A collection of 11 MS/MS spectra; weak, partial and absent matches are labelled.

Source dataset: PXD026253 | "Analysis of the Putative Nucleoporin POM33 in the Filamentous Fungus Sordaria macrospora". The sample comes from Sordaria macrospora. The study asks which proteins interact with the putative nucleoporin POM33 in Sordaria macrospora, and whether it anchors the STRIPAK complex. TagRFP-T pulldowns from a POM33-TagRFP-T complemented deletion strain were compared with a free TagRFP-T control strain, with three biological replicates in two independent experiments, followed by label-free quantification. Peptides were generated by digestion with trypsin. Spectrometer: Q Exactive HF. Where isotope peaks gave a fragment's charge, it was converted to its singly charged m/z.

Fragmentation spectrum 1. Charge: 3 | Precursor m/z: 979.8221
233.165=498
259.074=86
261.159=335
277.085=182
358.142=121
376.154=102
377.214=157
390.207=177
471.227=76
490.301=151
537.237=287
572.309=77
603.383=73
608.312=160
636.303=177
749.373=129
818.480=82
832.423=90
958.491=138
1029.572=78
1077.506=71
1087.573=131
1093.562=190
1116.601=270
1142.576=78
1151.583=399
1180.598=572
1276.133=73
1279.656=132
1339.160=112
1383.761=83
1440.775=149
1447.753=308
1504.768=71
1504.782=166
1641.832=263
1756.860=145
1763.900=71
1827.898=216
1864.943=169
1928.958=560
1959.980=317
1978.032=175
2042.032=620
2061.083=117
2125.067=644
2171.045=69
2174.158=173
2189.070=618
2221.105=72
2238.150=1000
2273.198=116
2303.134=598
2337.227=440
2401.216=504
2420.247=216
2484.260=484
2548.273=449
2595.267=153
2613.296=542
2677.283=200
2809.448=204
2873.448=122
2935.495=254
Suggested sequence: FLEM[Dioxidation]VLMLTADHGPAVSGAM[Oxidation]NTIITTR - 0.45 or FLEMVLM[Dioxidation]LTADHGPAVSGAM[Oxidation]NTIITTR - 0.40 or none of these - 0.15
Protein: ATP citrate synthase (acl1, A0A8S8ZNB4)
Precursor neutral mass: 2936.444 Da
Peak assignments, assuming the first: 233.165 = a(2) | 261.159 = b(2) | 377.214 = y(3) | 390.207 = b(3) | 490.301 = y(4) | 603.383 = y(5) | 818.480 = y(7) | 958.491 = prec-CH4SO+++ | 1029.572 = y(10)-CH4SO | 1093.562 = y(10) | 1116.601 = y(11)-CH4SO | 1180.598 = y(11) | 1279.656 = y(12) | 1339.160 = y(25)++ | 1383.761 = y(14)-CH4SO | 1440.775 = y(15)-CH4SO | 1447.753 = y(14) | 1504.782 = y(15) | 1641.832 = y(16) | 1756.860 = y(17) | 1763.900 = y(18)-CH4SO | 1827.898 = y(18) | 1864.943 = y(19)-CH4SO | 1928.958 = y(19) | 1978.032 = y(20)-CH4SO | 2042.032 = y(20) | 2484.260 = y(24)-CH4SO | 2548.273 = y(24) | 2613.296 = y(25)-CH4SO | 2677.283 = y(25)

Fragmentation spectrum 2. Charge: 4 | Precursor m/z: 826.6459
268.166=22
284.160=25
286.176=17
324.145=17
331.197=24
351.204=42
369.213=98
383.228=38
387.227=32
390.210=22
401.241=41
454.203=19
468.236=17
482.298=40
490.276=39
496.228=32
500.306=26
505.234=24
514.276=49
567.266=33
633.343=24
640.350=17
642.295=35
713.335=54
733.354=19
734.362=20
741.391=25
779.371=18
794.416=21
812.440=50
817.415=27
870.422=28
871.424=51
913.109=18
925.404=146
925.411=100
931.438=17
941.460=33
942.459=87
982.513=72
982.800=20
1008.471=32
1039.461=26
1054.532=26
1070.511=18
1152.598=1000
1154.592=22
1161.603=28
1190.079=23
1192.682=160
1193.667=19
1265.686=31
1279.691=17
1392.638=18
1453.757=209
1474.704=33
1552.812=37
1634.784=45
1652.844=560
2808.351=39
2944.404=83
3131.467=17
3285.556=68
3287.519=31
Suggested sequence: TAWHAGLESILNRPISTSNS[Formyl]TNPDAHDSQR - 0.10 or TAWHAGLESILNRPIS[Formyl]TSNSTNPDAHDSQR - 0.10 or TAWHAGLESILNRPISTS[Formyl]NSTNPDAHDSQR - 0.10 or none of these - 0.70
Precursor neutral mass: 3302.554 Da
Peak assignments, assuming the first: 390.210 = y(3) | 454.203 = y(8)-H2O++ | 468.236 = a(4) | 496.228 = b(4) | 505.234 = y(4) | 567.266 = b(5) | 642.295 = y(5) | 713.335 = y(6) | 913.109 = y(25)+++ | 925.411 = y(8) | 1039.461 = y(9) | 1161.603 = b(11)-H2O | 1190.079 = b(22)++ | 2808.351 = y(26) | 3131.467 = y(28)

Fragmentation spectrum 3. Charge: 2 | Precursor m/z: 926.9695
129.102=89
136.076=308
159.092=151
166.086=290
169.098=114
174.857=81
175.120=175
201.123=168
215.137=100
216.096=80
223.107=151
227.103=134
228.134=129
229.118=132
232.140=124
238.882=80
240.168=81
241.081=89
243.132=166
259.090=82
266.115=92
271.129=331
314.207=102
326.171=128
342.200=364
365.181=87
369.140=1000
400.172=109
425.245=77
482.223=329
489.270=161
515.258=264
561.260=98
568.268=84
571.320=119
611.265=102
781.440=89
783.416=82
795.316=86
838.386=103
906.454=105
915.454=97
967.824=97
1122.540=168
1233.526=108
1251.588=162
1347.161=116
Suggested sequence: [Formyl]-SLLFLESEGEVVEFAR - 0.35 or none of these - 0.65
Precursor neutral mass: 1851.924 Da
Peak assignments: 175.120 = y(1) | 201.123 = a(2) | 229.118 = b(2) | 314.207 = a(3) | 342.200 = b(3) | 489.270 = b(4) | 906.454 = y(8) | 1122.540 = y(10) | 1251.588 = y(11)

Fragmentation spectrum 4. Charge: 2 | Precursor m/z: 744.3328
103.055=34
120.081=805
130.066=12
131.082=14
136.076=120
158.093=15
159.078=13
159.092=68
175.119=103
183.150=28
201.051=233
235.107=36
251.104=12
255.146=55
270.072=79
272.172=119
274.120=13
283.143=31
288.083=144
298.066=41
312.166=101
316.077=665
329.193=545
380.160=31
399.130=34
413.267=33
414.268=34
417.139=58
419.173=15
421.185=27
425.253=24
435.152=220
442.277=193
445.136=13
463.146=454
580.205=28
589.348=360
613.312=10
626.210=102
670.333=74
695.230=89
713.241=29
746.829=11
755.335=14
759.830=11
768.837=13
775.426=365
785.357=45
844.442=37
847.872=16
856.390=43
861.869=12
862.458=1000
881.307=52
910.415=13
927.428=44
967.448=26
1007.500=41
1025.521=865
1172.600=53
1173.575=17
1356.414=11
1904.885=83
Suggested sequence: [Formyl]-GDDFYSWFLGPR - 0.90
Chemical formula: C71H90N16O20
Precursor mass error: -0.5 ppm
Intensity explained: 88%
Protein: sphingolipid C(9)-methyltransferase (SMACR_02133, A0A8S8ZW78)
Precursor neutral mass: 1486.651 Da
Order not shown by the fragments: G1-D2
Peak assignments: 120.081 = imm F | 136.076 = imm Y | 158.093 = y(1)-NH3 | 159.092 = imm W | 175.119 = y(1) | 201.051 = b(2) | 251.104 = int. YS | 255.146 = y(2)-NH3 | 272.172 = y(2) | 274.120 = int. SW | 288.083 = a(3) | 298.066 = b(3)-H2O | 312.166 = y(3)-NH3 | 316.077 = b(3) | 329.193 = y(3) | 421.185 = int. SWF | 425.253 = y(4)-NH3 | 435.152 = a(4) | 442.277 = y(4) | 445.136 = b(4)-H2O | 463.146 = b(4) | 589.348 = y(5) | 626.210 = b(5) | 695.230 = b(6)-H2O | 713.241 = b(6) | 775.426 = y(6) | 844.442 = y(7)-H2O | 862.458 = y(7) | 881.307 = b(7)-H2O | 1025.521 = y(8) | 1172.600 = y(9)

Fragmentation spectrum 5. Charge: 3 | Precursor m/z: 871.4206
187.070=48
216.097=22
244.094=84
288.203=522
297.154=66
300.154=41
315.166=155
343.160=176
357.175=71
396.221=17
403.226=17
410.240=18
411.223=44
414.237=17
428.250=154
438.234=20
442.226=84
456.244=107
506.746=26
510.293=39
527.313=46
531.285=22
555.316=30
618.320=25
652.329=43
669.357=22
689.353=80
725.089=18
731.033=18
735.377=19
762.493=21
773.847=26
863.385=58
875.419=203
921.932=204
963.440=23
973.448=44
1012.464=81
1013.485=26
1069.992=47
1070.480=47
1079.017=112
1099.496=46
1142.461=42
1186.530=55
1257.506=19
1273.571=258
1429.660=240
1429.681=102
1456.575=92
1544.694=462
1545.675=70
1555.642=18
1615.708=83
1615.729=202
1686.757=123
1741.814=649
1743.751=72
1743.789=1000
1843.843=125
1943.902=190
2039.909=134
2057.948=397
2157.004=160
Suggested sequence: IGEGVVNTVGAAN[Deamidated]GVSSSHGEASGADLR - 0.98
Chemical formula: C106H174N34O43
Precursor mass error: -2.8 ppm
Intensity explained: 78%
Protein: Phospholipid/glycerol acyltransferase domain-containing protein (SMACR_02749, A0A8S8ZI19)
Precursor neutral mass: 2611.240 Da
Order not shown by the fragments: I1-E3, G14-V15, G20-E21, L27-R28
Peak assignments: 187.070 = int. GE | 216.097 = int. NT | 244.094 = int. GEG | 288.203 = y(2) | 297.154 = int. VNT-H2O | 300.154 = b(3) | 315.166 = int. VNT | 343.160 = int. GEGV | 357.175 = b(4) | 403.226 = y(3) | 428.250 = a(5) | 438.234 = b(5)-H2O | 456.244 = b(5) | 506.746 = y(10)++ | 527.313 = a(6) | 531.285 = y(5) | 555.316 = b(6) | 618.320 = y(6) | 652.329 = b(7)-NH3 | 669.357 = b(7) | 689.353 = y(7) | 863.385 = y(19)-H2O++ | 875.419 = y(9) | 921.932 = y(20)++ | 963.440 = y(21)-H2O++ | 1012.464 = y(10) | 1069.992 = b(24)++ | 1070.480 = y(23)-NH3++ | 1079.017 = y(23)++ | 1099.496 = y(11) | 1186.530 = y(12) | 1273.571 = y(13) | 1429.660 = y(15) | 1544.694 = y(16) | 1615.729 = y(17) | 1686.757 = y(18) | 1743.789 = y(19) | 1943.902 = y(21) | 2039.909 = y(22)-H2O | 2057.948 = y(22) | 2157.004 = y(23)

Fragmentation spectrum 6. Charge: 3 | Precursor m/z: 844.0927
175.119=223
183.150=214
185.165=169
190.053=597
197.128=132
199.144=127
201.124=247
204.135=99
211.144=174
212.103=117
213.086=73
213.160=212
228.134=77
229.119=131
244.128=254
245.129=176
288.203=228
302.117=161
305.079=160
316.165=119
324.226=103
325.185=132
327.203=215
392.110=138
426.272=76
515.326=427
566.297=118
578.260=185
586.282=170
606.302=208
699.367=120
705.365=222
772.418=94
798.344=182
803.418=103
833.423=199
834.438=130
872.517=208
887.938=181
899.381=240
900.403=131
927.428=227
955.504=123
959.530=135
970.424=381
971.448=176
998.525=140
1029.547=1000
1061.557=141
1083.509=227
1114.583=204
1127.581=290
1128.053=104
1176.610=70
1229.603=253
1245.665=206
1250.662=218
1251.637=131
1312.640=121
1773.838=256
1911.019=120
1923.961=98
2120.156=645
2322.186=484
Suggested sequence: SFTQ[Deamidated]YAGLDISGLFPVQVSALC[Carbamidomethyl]R - 0.65 or SFTQYAGLDISGLFPVQVSALC[Carbamidomethyl]R isolated at M+1 - 0.15 or none of these - 0.20
Precursor neutral mass: 2529.256 Da
Peak assignments, assuming the first: 175.119 = y(1) | 606.302 = y(5) | 705.365 = y(6) | 833.423 = y(7) | 1029.547 = y(9) | 1176.610 = y(10)

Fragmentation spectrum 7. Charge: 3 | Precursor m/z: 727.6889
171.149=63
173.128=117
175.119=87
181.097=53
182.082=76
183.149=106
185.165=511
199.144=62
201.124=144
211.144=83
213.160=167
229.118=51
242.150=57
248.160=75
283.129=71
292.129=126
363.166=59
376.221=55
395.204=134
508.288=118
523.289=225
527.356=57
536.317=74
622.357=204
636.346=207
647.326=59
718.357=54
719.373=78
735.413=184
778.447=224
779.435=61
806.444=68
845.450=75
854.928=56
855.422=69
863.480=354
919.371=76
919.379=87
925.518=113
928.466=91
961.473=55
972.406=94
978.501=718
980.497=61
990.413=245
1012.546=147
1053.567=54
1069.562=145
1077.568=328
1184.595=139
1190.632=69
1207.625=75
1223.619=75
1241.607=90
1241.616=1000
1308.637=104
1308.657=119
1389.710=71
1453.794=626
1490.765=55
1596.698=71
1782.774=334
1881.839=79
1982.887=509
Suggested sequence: YQAASPDEGALVDGAVQLGYR isolated at M+1 - 0.99
Chemical formula: C95H146N26O33
Intensity explained: 30%
Protein: Phospholipid-transporting ATPase (SMACR_06469, A0A8S8ZPF4)
Precursor neutral mass: 2180.045 Da (M+1 peak)
Order not shown by the fragments: Y1-Q2, A4-G9, G19-Y20
Peak assignments: 175.119 = y(1) | 242.150 = int. GAL | 292.129 = b(2) | 363.166 = b(3) | 395.204 = y(3) | 508.288 = y(4) | 636.346 = y(5) | 735.413 = y(6) | 806.444 = y(7) | 863.480 = y(8) | 919.379 = b(9) | 961.473 = y(9)-NH3 | 972.406 = b(10)-H2O | 978.501 = y(9) | 990.413 = b(10) | 1077.568 = y(10)

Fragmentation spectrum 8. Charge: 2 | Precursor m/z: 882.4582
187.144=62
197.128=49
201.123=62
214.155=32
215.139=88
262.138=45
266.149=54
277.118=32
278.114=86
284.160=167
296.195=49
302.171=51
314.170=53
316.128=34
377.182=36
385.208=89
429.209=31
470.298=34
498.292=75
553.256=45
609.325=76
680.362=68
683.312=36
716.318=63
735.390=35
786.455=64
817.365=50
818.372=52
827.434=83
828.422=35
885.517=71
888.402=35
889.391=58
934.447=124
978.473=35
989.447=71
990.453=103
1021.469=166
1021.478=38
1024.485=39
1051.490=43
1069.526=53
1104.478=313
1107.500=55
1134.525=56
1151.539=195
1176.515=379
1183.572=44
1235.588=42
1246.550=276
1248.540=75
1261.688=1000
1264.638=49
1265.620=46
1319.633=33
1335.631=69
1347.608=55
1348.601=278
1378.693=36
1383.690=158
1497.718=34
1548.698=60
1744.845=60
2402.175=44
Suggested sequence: VTILTTLSEYTAHDAK isolated at M+1 - 0.55 or none of these - 0.45
Precursor neutral mass: 1762.902 Da (M+1 peak)
Peak assignments: 201.123 = b(2) | 296.195 = b(3)-H2O | 1021.469 = y(9) | 1134.525 = y(10) | 1235.588 = y(11) | 1319.633 = y(12)-NH3

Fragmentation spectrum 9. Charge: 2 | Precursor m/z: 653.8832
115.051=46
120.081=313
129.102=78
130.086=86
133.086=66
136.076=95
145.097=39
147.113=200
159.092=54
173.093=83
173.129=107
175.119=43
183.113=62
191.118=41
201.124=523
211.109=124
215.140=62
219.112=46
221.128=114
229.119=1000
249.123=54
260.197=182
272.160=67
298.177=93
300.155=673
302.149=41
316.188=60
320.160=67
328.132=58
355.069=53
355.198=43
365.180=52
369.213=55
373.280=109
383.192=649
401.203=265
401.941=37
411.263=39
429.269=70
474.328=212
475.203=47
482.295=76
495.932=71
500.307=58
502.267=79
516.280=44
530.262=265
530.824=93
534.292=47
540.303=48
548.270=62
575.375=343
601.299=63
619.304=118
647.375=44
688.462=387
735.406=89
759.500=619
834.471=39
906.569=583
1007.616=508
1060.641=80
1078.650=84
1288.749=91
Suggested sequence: [Formyl]-SIATFAITTLLK - 0.85 or S[Formyl]IATFAITTLLK - 0.05
Chemical formula: C61H103N13O18
Precursor mass error: -2.0 ppm
Intensity explained: 85%
Protein: Coatomer subunit gamma (SMACR_05435, A0A8S8ZPL8)
Precursor neutral mass: 1305.752 Da
Order not shown by the fragments: S1-I2
Peak assignments, assuming the first: 120.081 = imm F | 129.102 = y(1)-H2O | 130.086 = y(1)-NH3 | 145.097 = int. AT-CO | 147.113 = y(1) | 173.093 = int. AT | 191.118 = int. FA-CO | 201.124 = a(2) | 211.109 = b(2)-H2O | 215.140 = int. IT | 219.112 = int. FA | 221.128 = int. TF-CO | 229.119 = b(2) | 249.123 = int. TF | 260.197 = y(2) | 272.160 = a(3) | 298.177 = int. ITT-H2O | 300.155 = b(3) | 302.149 = int. ATF-H2O | 316.188 = int. ITT | 320.160 = int. ATF | 373.280 = y(3) | 383.192 = b(4)-H2O | 401.203 = b(4) | 429.269 = int. ITTL | 474.328 = y(4) | 530.262 = b(5)-H2O | 530.824 = y(10)-H2O++ | 548.270 = b(5) | 575.375 = y(5) | 601.299 = b(6)-H2O | 619.304 = b(6) | 688.462 = y(6) | 759.500 = y(7) | 906.569 = y(8) | 1007.616 = y(9) | 1060.641 = y(10)-H2O | 1078.650 = y(10)

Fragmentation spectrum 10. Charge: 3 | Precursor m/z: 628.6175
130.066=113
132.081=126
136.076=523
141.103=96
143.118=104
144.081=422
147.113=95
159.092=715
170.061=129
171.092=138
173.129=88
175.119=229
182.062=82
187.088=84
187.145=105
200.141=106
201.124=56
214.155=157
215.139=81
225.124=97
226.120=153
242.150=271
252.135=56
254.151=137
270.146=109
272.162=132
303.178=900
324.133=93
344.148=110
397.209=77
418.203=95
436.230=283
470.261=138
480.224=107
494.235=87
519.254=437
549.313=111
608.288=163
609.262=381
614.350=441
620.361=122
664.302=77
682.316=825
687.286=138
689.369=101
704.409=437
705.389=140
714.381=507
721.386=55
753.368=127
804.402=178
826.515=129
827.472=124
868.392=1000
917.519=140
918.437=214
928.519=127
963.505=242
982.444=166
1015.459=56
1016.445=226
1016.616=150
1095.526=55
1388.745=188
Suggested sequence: N[Deamidated]GIGHEPYFWYTDQR - 0.95
Chemical formula: C87H114N22O26
Precursor mass error: +1.7 ppm
Intensity explained: 42%
Protein: asparagine--tRNA ligase (SMACR_02218, A0A8S8ZUV0)
Precursor neutral mass: 1882.831 Da
Order not shown by the fragments: N1-H5, P7-Y8
Peak assignments: 136.076 = imm Y | 159.092 = imm W | 175.119 = y(1) | 303.178 = y(2) | 324.133 = int. GHE | 418.203 = y(3) | 480.224 = b(5) | 519.254 = y(4) | 609.262 = b(6) | 664.302 = y(5)-H2O | 682.316 = y(5) | 868.392 = y(6) | 1015.459 = y(7) | 1016.445 = b(9)

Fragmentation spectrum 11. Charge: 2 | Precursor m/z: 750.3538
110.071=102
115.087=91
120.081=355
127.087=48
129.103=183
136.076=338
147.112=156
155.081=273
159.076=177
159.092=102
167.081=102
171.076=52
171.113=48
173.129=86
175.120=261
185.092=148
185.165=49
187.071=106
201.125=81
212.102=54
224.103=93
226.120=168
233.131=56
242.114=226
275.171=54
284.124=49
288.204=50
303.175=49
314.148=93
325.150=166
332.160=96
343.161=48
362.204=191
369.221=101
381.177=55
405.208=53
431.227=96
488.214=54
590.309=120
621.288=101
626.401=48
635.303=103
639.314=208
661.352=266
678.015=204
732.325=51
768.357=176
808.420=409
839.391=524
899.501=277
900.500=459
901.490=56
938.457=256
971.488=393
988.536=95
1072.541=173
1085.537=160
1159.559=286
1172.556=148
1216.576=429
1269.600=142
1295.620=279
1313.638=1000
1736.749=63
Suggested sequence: DAPGSTYFAS[Formyl]LSQK - 0.85 or none of these - 0.15
Chemical formula: C66H98N16O24
Precursor mass error: -0.6 ppm
Intensity explained: 55%
Protein: Band 7 domain-containing protein (SMACR_07504, A0A8S8ZGI3)
Precursor neutral mass: 1498.693 Da
Order not shown by the fragments: D1-A2, S10-L11
Peak assignments: 120.081 = imm F | 127.087 = int. PG-CO | 129.103 = y(1)-H2O | 136.076 = imm Y | 147.112 = y(1) | 155.081 = int. PG | 159.076 = a(2) | 173.129 = int. LS-CO | 187.071 = b(2) | 201.125 = int. LS | 224.103 = int. PGS-H2O | 226.120 = int. APG | 242.114 = int. PGS | 275.171 = y(2) | 284.124 = b(3) | 343.161 = int. PGST | 362.204 = y(3) | 590.309 = y(5) | 661.352 = y(6) | 808.420 = y(7) | 971.488 = y(8) | 1072.541 = y(9) | 1159.559 = y(10) | 1216.576 = y(11) | 1295.620 = y(12)-H2O | 1313.638 = y(12)